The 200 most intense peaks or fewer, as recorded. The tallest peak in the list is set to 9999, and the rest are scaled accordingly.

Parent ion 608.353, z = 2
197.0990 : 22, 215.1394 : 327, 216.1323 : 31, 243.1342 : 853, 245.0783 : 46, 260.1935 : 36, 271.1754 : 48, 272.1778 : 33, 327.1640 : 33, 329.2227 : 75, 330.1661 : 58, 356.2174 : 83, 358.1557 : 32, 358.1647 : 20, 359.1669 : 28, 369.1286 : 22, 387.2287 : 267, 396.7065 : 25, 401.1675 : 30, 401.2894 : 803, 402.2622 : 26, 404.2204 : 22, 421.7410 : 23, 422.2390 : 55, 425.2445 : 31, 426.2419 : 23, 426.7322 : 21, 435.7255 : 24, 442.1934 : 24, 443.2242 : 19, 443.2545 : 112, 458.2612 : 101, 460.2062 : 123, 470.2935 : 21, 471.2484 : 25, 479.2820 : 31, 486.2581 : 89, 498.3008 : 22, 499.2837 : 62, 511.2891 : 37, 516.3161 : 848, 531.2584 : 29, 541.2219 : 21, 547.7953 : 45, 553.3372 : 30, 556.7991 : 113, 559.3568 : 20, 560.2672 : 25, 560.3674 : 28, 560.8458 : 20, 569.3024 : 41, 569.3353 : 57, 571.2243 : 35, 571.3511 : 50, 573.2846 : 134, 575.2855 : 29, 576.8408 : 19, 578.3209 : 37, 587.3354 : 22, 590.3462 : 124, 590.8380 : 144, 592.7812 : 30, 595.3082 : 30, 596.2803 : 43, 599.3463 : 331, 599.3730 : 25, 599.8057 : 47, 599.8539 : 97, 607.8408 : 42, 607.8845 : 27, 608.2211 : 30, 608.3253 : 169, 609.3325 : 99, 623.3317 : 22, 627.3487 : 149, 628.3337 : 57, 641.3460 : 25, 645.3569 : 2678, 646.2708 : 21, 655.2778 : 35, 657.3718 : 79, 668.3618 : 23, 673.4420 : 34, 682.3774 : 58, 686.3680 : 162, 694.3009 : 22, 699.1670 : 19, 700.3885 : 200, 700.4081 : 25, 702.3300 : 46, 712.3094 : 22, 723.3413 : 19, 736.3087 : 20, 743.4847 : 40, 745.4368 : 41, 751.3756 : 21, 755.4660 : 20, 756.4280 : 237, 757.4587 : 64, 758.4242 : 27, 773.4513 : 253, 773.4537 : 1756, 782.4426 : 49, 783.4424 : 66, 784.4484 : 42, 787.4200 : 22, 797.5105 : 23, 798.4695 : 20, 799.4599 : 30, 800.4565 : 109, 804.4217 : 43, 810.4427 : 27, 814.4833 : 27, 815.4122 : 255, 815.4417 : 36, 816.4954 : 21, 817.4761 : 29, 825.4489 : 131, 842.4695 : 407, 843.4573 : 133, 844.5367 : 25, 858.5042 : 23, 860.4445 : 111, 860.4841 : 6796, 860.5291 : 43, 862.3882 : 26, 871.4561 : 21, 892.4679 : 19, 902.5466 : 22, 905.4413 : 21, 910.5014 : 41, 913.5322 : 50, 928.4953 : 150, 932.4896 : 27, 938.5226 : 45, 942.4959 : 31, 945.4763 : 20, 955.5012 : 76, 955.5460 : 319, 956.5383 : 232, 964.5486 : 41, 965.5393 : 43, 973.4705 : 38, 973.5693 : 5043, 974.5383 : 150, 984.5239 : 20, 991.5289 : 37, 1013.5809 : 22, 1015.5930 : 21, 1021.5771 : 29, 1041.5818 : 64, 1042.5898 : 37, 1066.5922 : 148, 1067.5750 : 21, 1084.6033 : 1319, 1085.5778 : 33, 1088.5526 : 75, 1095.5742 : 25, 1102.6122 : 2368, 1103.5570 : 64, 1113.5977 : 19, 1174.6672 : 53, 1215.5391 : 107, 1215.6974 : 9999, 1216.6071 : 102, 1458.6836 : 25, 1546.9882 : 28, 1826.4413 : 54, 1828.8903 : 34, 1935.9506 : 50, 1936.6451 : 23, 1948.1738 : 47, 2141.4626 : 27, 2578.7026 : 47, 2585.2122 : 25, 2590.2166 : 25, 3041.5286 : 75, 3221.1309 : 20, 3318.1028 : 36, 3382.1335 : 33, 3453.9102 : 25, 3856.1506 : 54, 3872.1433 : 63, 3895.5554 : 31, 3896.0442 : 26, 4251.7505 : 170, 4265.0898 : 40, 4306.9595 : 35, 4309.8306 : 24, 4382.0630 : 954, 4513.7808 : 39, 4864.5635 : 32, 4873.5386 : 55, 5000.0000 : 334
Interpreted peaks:
401.2894: y3 +LLR
516.3161: y4 +D
645.3569: y5 +E
773.4513: y6 +K
387.2287: y6^2
860.4841: y7 +S
973.5693: y8 +I
1102.6122: y9 +E
243.1342: b2 +LE
356.2174: b3 +I
443.2545: b4 +S
571.3511: b5 +K
700.3885: b6 +E
815.4122: b7 +D
928.4953: b8 +L
1041.5818: b9 +L
271.1754: y2-NH3
498.3008: y4-H2O
499.2837: y4-NH3
627.3487: y5-H2O
628.3337: y5-NH3
756.4280: y6-NH3
842.4695: y7-H2O
843.4573: y7-NH3
421.7410: y7-H2O^2
1084.6033: y9-H2O
1085.5778: y9-NH3
425.2445: b4-H2O
553.3372: b5-H2O
682.3774: b6-H2O
215.1394: a2
787.4200: a7
599.3463: prec-H2O^2
1215.6974: prec
216.1323: internal SK
245.0783: internal ED
330.1661: internal EIS
458.2612: internal EISK
460.2062: internal SKED
471.2484: internal EDLL
486.2581: internal KEDL
1042.5898: b9 13C
Match: LEISKEDLLR, 0.99
Modified residues: none; Theoretical neutral mass: 1214.6871 Da; Bond coverage: 9 of 9; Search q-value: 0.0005; Precursor neutral mass: 1214.691 Da

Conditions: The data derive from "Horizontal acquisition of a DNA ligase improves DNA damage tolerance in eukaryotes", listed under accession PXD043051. The sample is from Adineta vaga. Sample details: material: whole animal soluble protein extract. Proteolysis: trypsin. The mass spectrometer was timsTOF Pro.